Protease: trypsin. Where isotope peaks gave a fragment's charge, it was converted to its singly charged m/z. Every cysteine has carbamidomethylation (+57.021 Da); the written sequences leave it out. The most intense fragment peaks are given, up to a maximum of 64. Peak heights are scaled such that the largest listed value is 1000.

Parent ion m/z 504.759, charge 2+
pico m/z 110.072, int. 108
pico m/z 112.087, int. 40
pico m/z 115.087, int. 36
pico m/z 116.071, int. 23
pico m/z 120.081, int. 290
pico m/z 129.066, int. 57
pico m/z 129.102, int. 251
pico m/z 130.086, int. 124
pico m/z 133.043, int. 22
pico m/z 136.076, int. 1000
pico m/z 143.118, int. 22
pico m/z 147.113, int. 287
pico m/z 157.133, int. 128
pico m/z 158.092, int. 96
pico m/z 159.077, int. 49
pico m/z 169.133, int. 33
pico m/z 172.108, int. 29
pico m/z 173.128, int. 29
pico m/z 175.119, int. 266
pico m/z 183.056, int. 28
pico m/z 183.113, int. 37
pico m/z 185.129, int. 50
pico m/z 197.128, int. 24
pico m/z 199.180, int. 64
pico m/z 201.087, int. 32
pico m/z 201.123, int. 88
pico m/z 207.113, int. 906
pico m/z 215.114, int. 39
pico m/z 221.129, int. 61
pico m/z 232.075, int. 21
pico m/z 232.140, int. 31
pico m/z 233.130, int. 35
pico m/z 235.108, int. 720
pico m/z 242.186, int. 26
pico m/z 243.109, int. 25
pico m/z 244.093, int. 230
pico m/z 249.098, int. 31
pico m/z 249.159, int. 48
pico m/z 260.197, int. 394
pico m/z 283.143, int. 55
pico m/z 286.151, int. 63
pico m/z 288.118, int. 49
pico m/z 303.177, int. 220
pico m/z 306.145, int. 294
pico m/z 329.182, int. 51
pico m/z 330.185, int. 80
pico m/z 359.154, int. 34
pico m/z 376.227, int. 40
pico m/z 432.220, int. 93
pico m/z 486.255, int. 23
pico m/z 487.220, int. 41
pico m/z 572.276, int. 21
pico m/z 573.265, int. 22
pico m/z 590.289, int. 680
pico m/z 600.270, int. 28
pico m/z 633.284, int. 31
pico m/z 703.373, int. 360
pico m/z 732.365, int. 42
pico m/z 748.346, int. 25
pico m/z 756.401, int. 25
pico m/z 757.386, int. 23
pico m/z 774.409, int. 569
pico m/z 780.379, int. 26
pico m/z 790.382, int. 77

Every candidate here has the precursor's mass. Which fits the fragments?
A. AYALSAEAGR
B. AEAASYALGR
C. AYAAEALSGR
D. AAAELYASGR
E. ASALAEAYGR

A, peptide AYALSAEAGR. Per candidate, the matched b and y ions number 9 for A, 3 for B, 6 for C, 2 for D and 3 for E.

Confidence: high
Assignments: 175.119 [y1], 232.140 [y2], 303.177 [y3], 432.220 [y4], 590.289 [y6], 703.373 [y7], 774.409 [y8], 235.108 [b2], 306.145 [b3], 158.092 [y1-NH3], 215.114 [y2-NH3], 286.151 [y3-NH3], 572.276 [y6-H2O], 573.265 [y6-NH3], 756.401 [y8-H2O], 757.386 [y8-NH3], 207.113 [a2], 129.066 [int(AG)], 157.133 [int(AL-CO)], 159.077 [int(SA)], 173.128 [int(LS-CO)], 183.113 [int(LS-H2O)], 185.129 [int(AL)], 201.087 [int(AE)], 201.123 [int(LS)], 288.118 [int(SAE)], 359.154 [int(SAEA)], 112.087 [Imm-R-NH3], 136.076 [Imm-Y]